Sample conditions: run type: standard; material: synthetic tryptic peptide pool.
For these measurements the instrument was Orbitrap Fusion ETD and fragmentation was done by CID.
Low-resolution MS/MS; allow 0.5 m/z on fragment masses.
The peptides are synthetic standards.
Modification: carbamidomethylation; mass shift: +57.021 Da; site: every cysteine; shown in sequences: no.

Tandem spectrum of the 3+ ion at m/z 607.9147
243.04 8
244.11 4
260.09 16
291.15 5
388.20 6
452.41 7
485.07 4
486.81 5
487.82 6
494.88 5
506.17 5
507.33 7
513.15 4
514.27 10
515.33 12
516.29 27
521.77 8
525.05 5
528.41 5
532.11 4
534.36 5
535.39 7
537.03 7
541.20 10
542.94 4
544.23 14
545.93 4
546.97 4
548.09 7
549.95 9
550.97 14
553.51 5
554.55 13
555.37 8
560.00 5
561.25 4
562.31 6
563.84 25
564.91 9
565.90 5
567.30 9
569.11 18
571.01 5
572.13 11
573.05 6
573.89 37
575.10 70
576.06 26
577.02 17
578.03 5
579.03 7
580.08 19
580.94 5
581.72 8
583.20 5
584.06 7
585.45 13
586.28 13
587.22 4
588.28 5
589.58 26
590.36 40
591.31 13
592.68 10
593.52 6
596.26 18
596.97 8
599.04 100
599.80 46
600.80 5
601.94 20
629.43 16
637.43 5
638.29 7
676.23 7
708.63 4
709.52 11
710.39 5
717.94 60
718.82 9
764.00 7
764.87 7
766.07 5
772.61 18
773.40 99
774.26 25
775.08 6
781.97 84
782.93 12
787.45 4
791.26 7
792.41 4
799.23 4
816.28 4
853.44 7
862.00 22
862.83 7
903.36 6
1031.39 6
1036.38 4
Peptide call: VCQCQN(deam)GASCDHISGK
Chance of being right: 98%
PTMs: deamidation on N6 | Matched intensity: 30% | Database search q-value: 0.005 | Precursor neutral mass: 1820.722 Da | Stretches of unproven order: C10-D11, H12-I13, S14-K16
Fragment annotation: [(260.09, "b2"), (291.15, "y3"), (388.20, "b3"), (487.82, "y9(2+)"), (516.29, "y10(2+)"), (521.77, "y14(3+)"), (541.20, "y5"), (548.09, "b4"), (573.89, "y11(2+)"), (575.10, "y15(3+) or b10-H2O(2+)"), (601.94, "prec-H2O(3+)"), (676.23, "b5"), (717.94, "y13(2+)"), (781.97, "y14(2+)"), (791.26, "b6"), (792.41, "b6 13C"), (816.28, "y7"), (862.00, "y15(2+)"), (903.36, "y8"), (1031.39, "y10")]